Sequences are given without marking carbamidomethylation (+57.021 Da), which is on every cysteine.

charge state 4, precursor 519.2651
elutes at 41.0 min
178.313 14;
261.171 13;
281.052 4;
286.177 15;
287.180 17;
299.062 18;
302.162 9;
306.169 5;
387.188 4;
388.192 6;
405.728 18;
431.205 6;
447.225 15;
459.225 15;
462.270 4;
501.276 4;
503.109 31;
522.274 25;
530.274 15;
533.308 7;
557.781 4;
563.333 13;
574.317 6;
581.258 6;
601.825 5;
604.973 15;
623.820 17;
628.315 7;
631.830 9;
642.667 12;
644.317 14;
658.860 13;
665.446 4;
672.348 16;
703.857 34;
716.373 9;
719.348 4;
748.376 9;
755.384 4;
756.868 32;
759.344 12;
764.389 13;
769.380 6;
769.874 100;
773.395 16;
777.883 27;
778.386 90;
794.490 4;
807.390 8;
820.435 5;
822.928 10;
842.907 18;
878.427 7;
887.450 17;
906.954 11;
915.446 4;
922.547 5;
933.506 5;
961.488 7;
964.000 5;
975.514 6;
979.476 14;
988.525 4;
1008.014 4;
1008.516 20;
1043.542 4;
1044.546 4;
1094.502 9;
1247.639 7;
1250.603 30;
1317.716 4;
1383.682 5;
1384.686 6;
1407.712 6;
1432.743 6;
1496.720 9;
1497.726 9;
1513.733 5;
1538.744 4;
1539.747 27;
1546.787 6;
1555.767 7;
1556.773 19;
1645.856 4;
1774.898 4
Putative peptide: HFEVNDRKDPQETAKLF (0.99)
Mods: none
Monoisotopic mass: 2073.0280 Da
Precursor mass error: +1.6 ppm
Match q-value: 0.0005
Precursor neutral mass: 2073.031 Da
Residues the ladder does not order: H1-F2
What each peak is: 933.506 (y8), 563.333 (z5), 820.435 (z7), 658.860 (z11++), 716.373 (z12++), 773.395 (z13++), 822.928 (z14++), 887.450 (z15++), 302.162 (c2), 431.205 (c3), 530.274 (c4), 644.317 (c5), 759.344 (c6), 915.446 (c7), 1043.542 (c8), 522.274 (c8++), 628.315 (c10++), 1383.682 (c11), 756.868 (c12++), 807.390 (c13++), 842.907 (c14++), 906.954 (c15++), 604.973 (c15+++), 642.667 (c16+++), 1317.716 (z11+H), 1432.743 (z12+H), 1546.787 (z13+H), 1645.856 (z14+H), 1774.898 (z15+H), 1044.546 (c8 isotope), 1384.686 (c11 isotope)

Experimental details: Sampled organism(s): Homo sapiens. Sample conditions: method: Orbitrap Fusion Lumos, chymotrypsin digest, EThcD. Digestion was done with chymotrypsin. Peptide fragmentation: EThcD.